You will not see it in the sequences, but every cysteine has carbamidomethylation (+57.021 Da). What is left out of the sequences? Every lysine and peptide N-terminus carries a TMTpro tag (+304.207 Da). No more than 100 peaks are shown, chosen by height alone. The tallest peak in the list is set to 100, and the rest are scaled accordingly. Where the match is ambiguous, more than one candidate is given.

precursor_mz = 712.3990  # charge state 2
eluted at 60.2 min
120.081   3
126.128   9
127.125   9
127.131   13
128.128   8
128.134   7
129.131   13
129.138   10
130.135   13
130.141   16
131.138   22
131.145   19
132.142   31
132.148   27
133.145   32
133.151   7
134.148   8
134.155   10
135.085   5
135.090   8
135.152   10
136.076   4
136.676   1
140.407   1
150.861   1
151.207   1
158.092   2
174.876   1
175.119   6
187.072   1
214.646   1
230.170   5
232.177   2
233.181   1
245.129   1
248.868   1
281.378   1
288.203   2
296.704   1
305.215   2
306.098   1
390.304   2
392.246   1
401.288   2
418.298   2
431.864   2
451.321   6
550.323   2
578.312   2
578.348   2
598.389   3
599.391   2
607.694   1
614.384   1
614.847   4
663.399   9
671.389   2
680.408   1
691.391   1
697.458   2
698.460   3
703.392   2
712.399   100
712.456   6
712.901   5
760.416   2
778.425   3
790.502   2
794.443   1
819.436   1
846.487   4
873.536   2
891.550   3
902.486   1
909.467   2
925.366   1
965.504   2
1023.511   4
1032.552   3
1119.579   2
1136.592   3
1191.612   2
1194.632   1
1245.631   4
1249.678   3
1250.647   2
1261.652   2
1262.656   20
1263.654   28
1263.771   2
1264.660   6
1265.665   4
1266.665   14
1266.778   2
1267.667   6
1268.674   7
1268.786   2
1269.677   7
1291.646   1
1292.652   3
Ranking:
#1 SGELSMNLLR, probability 0.99
Error: +0.6 ppm
Matched intensity: 65%
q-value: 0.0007
From protein: SLIT-ROBO Rho GTPase-activating protein 3 (Srgap3, Q812A2)
Organism: Mus musculus
Observed mass: 1422.783 Da
Fragment assignments:
reporter ion: 126.128
reporter ion: 127.125
reporter ion: 127.131
reporter ion: 128.128
reporter ion: 128.134
reporter ion: 129.131
reporter ion: 129.138
reporter ion: 130.135
reporter ion: 130.141
reporter ion: 131.138
reporter ion: 131.145
reporter ion: 132.142
reporter ion: 132.148
reporter ion: 133.145
reporter ion: 133.151
reporter ion: 134.148
reporter ion: 134.155
reporter ion: 135.152
y1-NH3: 158.092
y1: 175.119
y2: 288.203
intact tag: 305.215
b1: 392.246
y3: 401.288
b3: 578.312
b4: 691.391
p-H2O^2+: 703.392
p^2+: 712.399
p^2+ isotope: 712.901
b5-H2O: 760.416
b5: 778.425
y7: 846.487
b6: 909.467
b7: 1023.511
y9: 1032.552
b8: 1136.592
b9: 1249.678
Probably co-isolated: SSVLVTHAELMPDK (3+), giving y1 451.321, b3 578.348, y3 663.399, b5 790.502, y4 794.443, b6 891.550

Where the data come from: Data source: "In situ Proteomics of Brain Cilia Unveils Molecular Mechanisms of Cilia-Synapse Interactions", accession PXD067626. Organism: Mus musculus. Recorded for this sample: extract: streptavidin-enriched biotinylated proteins; fraction: fraction 7. Digested with trypsin. Fragmentation by HCD.